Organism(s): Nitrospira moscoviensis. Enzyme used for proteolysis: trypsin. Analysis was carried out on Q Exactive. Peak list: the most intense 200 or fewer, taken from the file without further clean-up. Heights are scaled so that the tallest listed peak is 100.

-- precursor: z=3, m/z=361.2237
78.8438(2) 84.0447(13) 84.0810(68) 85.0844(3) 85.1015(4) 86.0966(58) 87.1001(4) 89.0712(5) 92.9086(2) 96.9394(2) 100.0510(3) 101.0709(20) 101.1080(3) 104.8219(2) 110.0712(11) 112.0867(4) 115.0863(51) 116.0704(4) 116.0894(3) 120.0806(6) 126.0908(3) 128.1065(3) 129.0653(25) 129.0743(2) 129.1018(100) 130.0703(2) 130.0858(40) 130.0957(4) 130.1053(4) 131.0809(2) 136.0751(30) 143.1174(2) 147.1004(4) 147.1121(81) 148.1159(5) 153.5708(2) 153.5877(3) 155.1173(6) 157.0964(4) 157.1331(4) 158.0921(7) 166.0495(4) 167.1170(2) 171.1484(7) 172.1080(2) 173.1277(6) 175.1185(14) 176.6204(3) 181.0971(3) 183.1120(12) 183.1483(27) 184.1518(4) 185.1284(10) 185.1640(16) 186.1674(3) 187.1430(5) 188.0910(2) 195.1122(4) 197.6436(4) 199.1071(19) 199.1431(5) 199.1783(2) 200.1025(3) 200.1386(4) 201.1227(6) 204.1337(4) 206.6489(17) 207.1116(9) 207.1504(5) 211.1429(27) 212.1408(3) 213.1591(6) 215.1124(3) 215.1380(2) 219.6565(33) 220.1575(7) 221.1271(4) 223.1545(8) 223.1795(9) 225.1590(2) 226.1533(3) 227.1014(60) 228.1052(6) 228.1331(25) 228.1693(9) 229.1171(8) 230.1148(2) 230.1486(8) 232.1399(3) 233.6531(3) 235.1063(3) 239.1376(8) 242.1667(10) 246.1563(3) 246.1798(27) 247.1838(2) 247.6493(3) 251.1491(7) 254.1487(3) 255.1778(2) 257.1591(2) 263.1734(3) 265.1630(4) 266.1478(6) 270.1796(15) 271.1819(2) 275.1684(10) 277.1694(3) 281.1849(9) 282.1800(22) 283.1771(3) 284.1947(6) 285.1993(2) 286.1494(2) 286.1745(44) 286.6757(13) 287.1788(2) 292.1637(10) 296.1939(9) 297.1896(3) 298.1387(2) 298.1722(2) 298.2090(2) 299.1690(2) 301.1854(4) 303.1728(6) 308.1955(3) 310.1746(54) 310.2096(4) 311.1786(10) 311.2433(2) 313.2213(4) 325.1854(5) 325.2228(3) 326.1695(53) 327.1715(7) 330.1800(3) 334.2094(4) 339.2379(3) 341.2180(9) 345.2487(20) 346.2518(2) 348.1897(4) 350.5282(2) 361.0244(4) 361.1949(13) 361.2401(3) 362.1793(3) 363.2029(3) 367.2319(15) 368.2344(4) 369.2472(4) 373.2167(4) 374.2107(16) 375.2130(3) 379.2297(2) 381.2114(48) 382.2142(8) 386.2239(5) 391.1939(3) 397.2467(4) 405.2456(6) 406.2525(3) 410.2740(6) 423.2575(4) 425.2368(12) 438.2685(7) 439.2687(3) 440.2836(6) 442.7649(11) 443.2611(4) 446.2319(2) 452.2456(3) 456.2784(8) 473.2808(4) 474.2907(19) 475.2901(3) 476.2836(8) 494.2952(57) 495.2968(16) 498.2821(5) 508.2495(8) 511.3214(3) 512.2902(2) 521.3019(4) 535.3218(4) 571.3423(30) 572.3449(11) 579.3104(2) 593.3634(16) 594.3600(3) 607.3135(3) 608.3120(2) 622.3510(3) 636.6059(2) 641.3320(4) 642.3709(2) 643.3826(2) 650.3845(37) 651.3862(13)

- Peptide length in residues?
  It contains 10 residues.

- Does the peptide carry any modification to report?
  No, none to report.

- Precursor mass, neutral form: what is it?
  Take the m/z, subtract 1.00728, multiply what remains by 3, and you get 1080.649 Da.

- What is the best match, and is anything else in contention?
  1) TKPLAPEVVK - 99%

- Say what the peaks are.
  84.04	immonium E-H2O
84.08	immonium K-NH3
85.08	immonium K-NH3 13C
86.10	immonium L/I
87.10	immonium L/I 13C
101.11	immonium K
129.10	y1-H2O
130.09	y1-NH3
147.11	y1
148.12	y1 13C
173.13	y3++
212.14	b2-H2O
228.17	y2-H2O
230.15	b2
246.18	y2
247.18	y2 13C
247.65	b5-NH3++
277.17	y5-H2O++
282.18	internal PLA
286.17	y5++
286.68	y5++ 13C
287.18	y5++ 13C2
298.14	internal APE
310.17	b3-NH3
311.18	b3-NH3 13C
326.17	internal PEV
327.17	internal PEV 13C
339.24	internal KPL
345.25	y3
346.25	y3 13C
379.23	internal PLAP
410.27	internal KPLA
423.26	b4-NH3
425.24	internal PEVV
440.28	b4
456.28	y4-H2O
474.29	y4
475.29	y4 13C
494.30	b5-NH3
495.30	b5-NH3 13C
511.32	b5
571.34	y5
572.34	y5 13C

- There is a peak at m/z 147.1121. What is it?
  Ion: y1. m/z: 147.1121. Corresponds to the last residue (K), charge 1+.